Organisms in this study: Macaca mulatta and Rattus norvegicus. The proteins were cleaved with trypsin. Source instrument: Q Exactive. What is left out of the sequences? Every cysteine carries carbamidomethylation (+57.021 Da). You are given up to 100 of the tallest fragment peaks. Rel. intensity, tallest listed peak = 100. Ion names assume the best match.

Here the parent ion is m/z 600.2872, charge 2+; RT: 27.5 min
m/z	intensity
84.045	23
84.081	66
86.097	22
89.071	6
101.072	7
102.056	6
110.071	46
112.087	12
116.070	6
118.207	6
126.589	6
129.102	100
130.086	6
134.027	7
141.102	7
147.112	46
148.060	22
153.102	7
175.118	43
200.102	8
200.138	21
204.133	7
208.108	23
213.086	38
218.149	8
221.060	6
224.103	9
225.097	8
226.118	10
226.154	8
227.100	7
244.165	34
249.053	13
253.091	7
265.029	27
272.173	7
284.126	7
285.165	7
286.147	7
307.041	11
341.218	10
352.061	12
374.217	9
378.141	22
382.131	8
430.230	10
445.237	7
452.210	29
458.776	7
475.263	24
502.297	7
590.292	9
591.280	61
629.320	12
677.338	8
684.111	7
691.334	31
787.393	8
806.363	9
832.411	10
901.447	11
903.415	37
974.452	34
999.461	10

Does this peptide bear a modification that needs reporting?
No.

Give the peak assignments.
175.118 is y1 | 374.217 is y4 | 475.263 is y5 | 590.292 is y6 | 691.334 is y7 | 806.363 is y8 | 903.415 is y9 | 452.210 is y9++ | 974.452 is y10 | 226.118 is b2 | 208.108 is b2-H2O | 101.072 is a1 | 591.280 is parent-H2O++ | 200.102 is int(GAA) | 284.126 is int(APD) | 84.045 is immonium Q-NH3 | 112.087 is immonium R-NH3

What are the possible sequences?
QPAPDTDTGAAR (0.99)

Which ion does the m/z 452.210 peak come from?
You are looking at y9++ at m/z 452.210, which corresponds to the last 9 residues (PDTDTGAAR), charge 2+.

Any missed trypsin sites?
Zero.

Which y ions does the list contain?
y1, y4, y5, y6, y7, y8, y9 and y10.